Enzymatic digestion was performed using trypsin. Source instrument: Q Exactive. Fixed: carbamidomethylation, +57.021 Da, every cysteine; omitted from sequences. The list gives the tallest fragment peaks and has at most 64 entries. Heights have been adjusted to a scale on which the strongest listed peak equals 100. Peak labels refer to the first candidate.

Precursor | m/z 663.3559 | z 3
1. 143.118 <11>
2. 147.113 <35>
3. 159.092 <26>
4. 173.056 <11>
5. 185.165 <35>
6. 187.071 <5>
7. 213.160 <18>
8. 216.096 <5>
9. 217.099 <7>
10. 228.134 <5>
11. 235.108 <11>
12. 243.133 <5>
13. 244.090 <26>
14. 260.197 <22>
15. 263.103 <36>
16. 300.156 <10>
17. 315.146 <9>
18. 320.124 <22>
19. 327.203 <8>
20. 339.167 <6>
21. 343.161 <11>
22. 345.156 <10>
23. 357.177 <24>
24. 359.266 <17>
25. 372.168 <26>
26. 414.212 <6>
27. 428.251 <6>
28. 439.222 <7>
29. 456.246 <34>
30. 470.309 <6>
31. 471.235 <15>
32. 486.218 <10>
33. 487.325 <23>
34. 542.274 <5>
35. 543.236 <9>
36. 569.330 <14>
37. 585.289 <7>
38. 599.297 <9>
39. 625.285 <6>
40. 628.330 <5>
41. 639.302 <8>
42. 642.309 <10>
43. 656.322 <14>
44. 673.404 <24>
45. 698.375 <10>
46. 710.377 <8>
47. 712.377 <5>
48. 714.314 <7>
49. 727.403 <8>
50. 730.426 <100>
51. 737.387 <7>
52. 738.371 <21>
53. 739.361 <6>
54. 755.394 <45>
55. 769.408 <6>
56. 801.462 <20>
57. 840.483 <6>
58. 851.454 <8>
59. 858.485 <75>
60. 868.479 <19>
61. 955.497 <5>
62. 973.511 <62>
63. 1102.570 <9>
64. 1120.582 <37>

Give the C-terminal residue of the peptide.
Lysine (K)

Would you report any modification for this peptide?
No.

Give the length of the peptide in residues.
18 residues in total.

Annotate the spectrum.
147.11: y1; 159.09: W immonium; 173.06: int DG; 185.17: a2; 187.07: int EG; 213.16: b2; 216.10: int NE-CO; 228.13: int QV; 235.11: int FD-CO; 243.13: int EL; 244.09: int NE; 260.20: y2; 263.10: int FD; 300.16: int LEG; 315.15: int WQ; 320.12: int FDG; 327.20: b3; 339.17: int NEL-H2O; 343.16: int VNE; 357.18: int NEL; 359.27: y3; 372.17: int GWQ; 414.21: int WQV; 428.25: a4; 439.22: b4-NH3; 456.25: b4; 471.24: int GWQV; 486.22: int NELE; 487.33: y4; 569.33: b5; 673.40: y5; 698.38: b6; 727.40: a7; 730.43: y6; 737.39: b7-H2O; 738.37: b7-NH3; 755.39: b7; 801.46: y7; 840.48: a8; 851.45: b8-NH3; 858.49: y8; 868.48: b8; 955.50: y9-H2O; 973.51: y9; 1102.57: y10-H2O; 1120.58: y10

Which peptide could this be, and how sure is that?
IVNELEGIFDGAGWQVIK (very strong)

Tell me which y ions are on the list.
y1, y2, y3, y4, y5, y6, y7, y8, y9 and y10.

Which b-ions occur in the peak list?
b2, b3, b4, b5, b6, b7 and b8.